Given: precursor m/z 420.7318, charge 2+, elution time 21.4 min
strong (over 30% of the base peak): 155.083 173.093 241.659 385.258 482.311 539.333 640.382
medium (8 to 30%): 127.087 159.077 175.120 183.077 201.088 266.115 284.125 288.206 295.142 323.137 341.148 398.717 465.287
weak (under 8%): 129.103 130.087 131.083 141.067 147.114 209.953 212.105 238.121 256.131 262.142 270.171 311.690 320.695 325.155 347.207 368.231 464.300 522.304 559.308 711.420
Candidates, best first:
- EATGPPIR	99%
Modified residues: none | Formula: C36H61N11O12 | Theoretical neutral mass: 839.4501 Da | Precursor error: -1.3 ppm | Backbone bonds with an ion: 7 of 7 | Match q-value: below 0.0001 | Organism: Trichoplusia ni | Precursor neutral mass: 839.449 Da | Stretches of unproven order: none
Interpreted peaks: internal GP-CO at 127.087; internal TG-CO at 131.083; internal TG-H2O at 141.067; internal GP at 155.083; internal TG at 159.077; a2 at 173.093; y1 at 175.120; b2-H2O at 183.077; b2 at 201.088; internal TGP-H2O at 238.121; y4++ at 241.659; internal TGP at 256.131; y5++ at 270.171; b3-H2O at 284.125; y2 at 288.206; y6-H2O++ at 311.690; y6++ at 320.695; b4-H2O at 341.148; y7-H2O++ at 347.207; y3-NH3 at 368.231; y3 at 385.258; y4-H2O at 464.300; y4-NH3 at 465.287; y4 at 482.311; y5-NH3 at 522.304; y5 at 539.333; y6 at 640.382; y7 at 711.420

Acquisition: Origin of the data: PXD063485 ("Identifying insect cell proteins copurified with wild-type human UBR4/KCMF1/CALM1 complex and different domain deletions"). In terms of species, the sample is from Trichoplusia ni. Sample conditions: strain: High Five cells; material: purified recombinant human UBR4/KCMF1/CALM1 complex with copurified insect proteins; extract: HisTrap affinity and size-exclusion purification. The protease used was trypsin. MS2 spectra: HCD, acquired on Orbitrap Exploris 480.